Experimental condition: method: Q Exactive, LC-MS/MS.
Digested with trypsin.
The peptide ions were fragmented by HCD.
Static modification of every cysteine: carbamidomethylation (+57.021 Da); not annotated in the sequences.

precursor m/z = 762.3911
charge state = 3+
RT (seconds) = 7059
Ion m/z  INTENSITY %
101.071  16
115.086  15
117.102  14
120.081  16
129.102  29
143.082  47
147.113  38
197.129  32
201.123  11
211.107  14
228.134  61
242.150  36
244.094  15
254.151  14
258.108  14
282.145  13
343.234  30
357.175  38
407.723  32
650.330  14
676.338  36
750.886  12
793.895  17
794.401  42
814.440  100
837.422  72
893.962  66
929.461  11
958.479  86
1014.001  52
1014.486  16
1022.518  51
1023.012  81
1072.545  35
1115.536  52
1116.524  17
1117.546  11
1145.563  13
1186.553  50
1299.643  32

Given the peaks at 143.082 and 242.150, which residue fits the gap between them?
The distance between the peaks is 99.068, which fits the residue mass of valine (V), 99.068.

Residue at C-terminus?
Lysine [K].

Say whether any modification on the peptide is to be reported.
No reportable modification.

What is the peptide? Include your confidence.
AAVQELSSSILAGEDPEERGVK
How sure: 99%
Also possible: none close

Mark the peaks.
814.440 = y(7); 958.479 = y(18)²⁺; 1023.012 = y(19)²⁺ iso1; 837.422 = y(16)²⁺; 893.962 = y(17)²⁺; 228.134 = int(VQ); 1014.001 = y(19)-NH3²⁺; 1115.536 = y(10); 1022.518 = y(19)²⁺; 1186.553 = y(11); 143.082 = b(2); 147.113 = y(1); 357.175 = int(VQE); 242.150 = b(3); 407.723 = y(7)²⁺; 1299.643 = y(12); 129.102 = y(1)-H2O; 793.895 = y(15)²⁺; 101.071 = Imm-Q; 115.086 = a(2); 650.330 = y(12)²⁺; 258.108 = int(QE); 201.123 = int(LS); 929.461 = y(8)

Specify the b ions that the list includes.
b2 and b3.